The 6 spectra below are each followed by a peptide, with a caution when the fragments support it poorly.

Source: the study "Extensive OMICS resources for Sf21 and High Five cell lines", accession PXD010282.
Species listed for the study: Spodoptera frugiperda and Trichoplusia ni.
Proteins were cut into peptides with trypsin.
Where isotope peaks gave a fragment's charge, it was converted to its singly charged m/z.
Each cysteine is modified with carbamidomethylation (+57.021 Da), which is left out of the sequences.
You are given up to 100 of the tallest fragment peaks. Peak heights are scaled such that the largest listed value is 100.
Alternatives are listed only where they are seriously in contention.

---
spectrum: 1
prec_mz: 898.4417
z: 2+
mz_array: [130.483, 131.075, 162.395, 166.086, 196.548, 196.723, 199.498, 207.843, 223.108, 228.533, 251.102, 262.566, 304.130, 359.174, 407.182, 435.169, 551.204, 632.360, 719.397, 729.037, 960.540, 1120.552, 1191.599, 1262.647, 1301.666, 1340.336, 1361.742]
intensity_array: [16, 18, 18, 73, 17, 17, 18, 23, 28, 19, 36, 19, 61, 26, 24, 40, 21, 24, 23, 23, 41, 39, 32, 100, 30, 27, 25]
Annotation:
632.360: y6
719.397: y7 +S
960.540: y10 +GLA
1120.552: y11 +C
1191.599: y12 +A
1262.647: y13 +A
304.130: b3 +VM[+15.9949]G
435.169: b4 +M
359.174: GMVA internal
Rank 1: VM[+15.9949]GMVAACGLASSVLADK [likely]; or VMGM[+15.9949]VAACGLASSVLADK [long shot]
Same sequence; the site is what is uncertain.
Measured neutral mass: 1794.869 Da

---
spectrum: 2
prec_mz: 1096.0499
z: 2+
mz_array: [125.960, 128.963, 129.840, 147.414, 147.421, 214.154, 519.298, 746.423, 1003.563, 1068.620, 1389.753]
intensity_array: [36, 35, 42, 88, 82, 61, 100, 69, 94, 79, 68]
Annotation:
519.298: y4
746.423: y6 +NI
1003.563: y9 +ASV
1389.753: y13
214.154: a2
Rank 1: QIENTDTGTDLASVNILMQK [toss-up]
Measured neutral mass: 2190.085 Da

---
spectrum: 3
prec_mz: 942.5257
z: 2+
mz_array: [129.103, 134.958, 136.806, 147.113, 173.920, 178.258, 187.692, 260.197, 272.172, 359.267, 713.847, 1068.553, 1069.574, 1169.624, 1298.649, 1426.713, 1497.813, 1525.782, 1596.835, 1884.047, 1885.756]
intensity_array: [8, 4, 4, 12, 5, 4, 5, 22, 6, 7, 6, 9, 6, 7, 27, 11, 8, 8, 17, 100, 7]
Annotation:
147.113: y1 +K
260.197: y2 +L
359.267: y3 +V
1068.553: b9
1169.624: b10 +T
1298.649: b11 +E
1426.713: b12 +Q
1525.782: b13 +V
129.103: y1-18
1884.047: prec
Rank 1: LALEENRELTEQVVLK [very likely]
Error: +0.2 ppm; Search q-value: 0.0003; Measured neutral mass: 1883.037 Da

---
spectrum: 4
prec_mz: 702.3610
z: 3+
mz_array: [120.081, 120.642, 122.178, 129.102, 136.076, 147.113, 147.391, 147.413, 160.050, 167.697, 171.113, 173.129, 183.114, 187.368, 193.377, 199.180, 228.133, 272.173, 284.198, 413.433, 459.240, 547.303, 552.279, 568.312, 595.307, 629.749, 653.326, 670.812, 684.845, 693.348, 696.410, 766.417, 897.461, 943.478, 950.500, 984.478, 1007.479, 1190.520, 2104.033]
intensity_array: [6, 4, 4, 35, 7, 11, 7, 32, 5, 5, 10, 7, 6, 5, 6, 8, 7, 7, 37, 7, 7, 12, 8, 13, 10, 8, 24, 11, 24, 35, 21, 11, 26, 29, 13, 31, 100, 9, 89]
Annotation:
147.113: y1 +K
552.279: y5
653.326: y6 +T
766.417: y7 +I
897.461: y8 +M
984.478: y9 +S
568.312: b6
696.410: b7 +K
129.102: y1-18
120.081: imm. F
Rank 1: KGEGPVKPDNVSMITSGFNK [very likely]
Error: -0.5 ppm; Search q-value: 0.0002; Measured neutral mass: 2104.061 Da

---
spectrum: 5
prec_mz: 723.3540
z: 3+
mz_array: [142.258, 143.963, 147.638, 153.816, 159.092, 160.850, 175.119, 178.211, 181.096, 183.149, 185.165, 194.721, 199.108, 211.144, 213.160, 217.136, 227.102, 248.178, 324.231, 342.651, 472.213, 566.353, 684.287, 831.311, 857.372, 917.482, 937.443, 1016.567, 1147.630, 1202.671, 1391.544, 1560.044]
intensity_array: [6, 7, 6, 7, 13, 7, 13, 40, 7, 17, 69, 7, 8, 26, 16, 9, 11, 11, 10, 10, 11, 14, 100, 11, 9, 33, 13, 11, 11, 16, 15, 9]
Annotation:
175.119: y1 +R
472.213: y3 +CH
684.287: y5 +PD
342.651: y5^2
831.311: y6 +M[+15.9949]
1391.544: y10
213.160: b2 +VI
857.372: y13-17^2
185.165: a2
183.149: PI-28 internal
211.144: PI internal
324.231: PIL internal
566.353: PILLE internal
159.092: imm. W
Rank 1: VIQPILLEMNWM[+15.9949]PDCHR [likely]; or VIQPILLEM[+15.9949]NWMPDCHR [long shot]
Same sequence; the site is what is uncertain.
Measured neutral mass: 2167.040 Da

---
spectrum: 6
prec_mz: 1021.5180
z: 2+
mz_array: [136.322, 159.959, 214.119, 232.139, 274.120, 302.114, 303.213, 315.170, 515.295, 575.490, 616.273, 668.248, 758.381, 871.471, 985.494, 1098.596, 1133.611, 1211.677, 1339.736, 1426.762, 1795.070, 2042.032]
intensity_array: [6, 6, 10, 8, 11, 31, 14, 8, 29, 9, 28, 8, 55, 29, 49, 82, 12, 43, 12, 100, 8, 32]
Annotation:
303.213: y2 +RK
515.295: y4 +PD
758.381: y7 +GGE
871.471: y8 +L
1098.596: y10 +LN
1211.677: y11 +I
1339.736: y12 +Q
1426.762: y13 +S
302.114: b2 +DW
616.273: b5 +SNL
274.120: a2
2042.032: prec
315.170: SNL internal
Rank 1: DWSNLSQILNLGGEPDRK [near certain]
Error: -0.7 ppm; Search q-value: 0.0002; Measured neutral mass: 2041.021 Da